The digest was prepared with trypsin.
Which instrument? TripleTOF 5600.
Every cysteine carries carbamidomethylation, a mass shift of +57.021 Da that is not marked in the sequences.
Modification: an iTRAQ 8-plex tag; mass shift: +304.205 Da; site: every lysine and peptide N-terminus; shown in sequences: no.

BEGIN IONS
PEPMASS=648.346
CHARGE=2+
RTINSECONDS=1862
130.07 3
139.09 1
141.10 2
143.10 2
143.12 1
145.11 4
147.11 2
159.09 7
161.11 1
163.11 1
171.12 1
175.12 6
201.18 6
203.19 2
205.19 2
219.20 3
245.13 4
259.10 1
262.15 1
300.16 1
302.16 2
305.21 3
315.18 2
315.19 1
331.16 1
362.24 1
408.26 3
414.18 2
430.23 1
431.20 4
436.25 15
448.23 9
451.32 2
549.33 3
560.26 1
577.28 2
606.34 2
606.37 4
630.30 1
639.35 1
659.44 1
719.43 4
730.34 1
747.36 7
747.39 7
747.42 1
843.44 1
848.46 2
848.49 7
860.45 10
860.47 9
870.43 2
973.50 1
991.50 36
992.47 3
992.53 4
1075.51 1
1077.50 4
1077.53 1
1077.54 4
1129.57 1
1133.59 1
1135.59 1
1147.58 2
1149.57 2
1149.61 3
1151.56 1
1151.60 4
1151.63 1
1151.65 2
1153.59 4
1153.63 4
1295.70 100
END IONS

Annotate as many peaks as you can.
175.12	y_1 +R
262.15	y_2 +S
448.23	y_3 +W
577.28	y_4 +E
747.39	y_6 +GL
860.47	y_7 +L
436.25	b_1 +M
549.33	b_2 +L
606.37	b_3 +G
719.43	b_4 +L
848.49	b_5 +E
430.23	y_3-H2O
431.20	y_3-NH3
730.34	y_6-NH3
843.44	y_7-NH3
408.26	a_1
639.35	parent-H2O^2
300.16	int(GLE)
159.09	W immonium
305.21	whole tag

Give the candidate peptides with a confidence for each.
MLGLEWSR
Certainty: very strong